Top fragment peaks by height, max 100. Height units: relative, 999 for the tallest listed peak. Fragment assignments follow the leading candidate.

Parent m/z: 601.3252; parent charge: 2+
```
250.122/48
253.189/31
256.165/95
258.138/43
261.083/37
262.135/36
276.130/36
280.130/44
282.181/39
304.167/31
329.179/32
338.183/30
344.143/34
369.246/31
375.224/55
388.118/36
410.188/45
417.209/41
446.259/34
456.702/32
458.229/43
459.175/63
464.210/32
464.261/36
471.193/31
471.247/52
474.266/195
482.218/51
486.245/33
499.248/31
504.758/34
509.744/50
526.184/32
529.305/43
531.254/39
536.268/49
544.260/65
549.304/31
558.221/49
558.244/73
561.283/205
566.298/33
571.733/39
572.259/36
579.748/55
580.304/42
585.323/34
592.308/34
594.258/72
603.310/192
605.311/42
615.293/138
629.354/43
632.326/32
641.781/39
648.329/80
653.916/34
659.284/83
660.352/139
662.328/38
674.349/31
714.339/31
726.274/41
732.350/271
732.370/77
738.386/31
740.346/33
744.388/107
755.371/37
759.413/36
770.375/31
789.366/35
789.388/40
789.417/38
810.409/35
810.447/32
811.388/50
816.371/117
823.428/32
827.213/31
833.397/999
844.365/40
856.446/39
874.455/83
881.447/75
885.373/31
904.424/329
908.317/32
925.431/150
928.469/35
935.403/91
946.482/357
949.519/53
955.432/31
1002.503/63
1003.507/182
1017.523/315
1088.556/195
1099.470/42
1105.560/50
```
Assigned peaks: 833.397 -> y7, 946.482 -> y8, 1017.523 -> y9, 732.350 -> y6, 1088.556 -> y10, 474.266 -> y4, 603.310 -> y5, 816.371 -> y7-NH3, 256.165 -> b3, 536.268 -> y10-NH3^2+, 928.469 -> y8-H2O, 369.246 -> b4, 714.339 -> y6-H2O
Proposed peptide: LAAITEEGLER, 99%
PTMs: none
Elemental formula: C51H88N14O19
Cleavages seen: 7 of 10
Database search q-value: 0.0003
Neutral mass: 1200.636 Da
Stretches of unproven order: G8-R11

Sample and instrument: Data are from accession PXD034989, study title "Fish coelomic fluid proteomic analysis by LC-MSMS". Proteolysis was carried out with trypsin. These spectra were measured on timsTOF Pro.